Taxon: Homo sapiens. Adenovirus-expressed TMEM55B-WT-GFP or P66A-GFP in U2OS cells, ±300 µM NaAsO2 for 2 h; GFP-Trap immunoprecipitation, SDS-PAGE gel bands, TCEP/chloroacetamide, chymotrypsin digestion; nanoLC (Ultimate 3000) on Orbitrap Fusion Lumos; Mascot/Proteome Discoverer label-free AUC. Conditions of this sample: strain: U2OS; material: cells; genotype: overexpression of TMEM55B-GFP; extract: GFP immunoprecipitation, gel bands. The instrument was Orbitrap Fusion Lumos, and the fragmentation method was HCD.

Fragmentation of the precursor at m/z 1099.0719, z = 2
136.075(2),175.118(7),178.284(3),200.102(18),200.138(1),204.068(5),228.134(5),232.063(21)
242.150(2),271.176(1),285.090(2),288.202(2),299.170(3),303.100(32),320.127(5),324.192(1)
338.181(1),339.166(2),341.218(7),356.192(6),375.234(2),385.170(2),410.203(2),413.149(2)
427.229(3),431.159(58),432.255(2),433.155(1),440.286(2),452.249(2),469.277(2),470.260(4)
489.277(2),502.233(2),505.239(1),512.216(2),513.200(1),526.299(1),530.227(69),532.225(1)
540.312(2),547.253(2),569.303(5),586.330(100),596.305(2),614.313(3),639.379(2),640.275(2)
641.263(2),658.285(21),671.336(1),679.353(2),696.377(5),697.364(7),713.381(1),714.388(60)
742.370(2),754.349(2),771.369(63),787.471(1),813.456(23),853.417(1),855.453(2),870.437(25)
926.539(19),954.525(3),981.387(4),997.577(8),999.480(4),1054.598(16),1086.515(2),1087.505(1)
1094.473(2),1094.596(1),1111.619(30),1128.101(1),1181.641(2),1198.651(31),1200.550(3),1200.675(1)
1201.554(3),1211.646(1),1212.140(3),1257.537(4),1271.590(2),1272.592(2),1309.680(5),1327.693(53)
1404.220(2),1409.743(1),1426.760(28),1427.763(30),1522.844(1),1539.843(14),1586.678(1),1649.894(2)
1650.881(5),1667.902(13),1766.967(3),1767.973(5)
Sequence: LEDAGVRELCQGLGQPGSVLR
Conf.: 0.35
Annotation: y1+ 175.12; y2+ 288.20; y8+ 813.46; y9+ 926.54; y11+ 1111.62; b8+ 870.44; b10+ 1086.52; b12+ 1271.59; y2-NH3+ 271.18; y11-NH3+ 1094.60; b12+ 13C 1272.59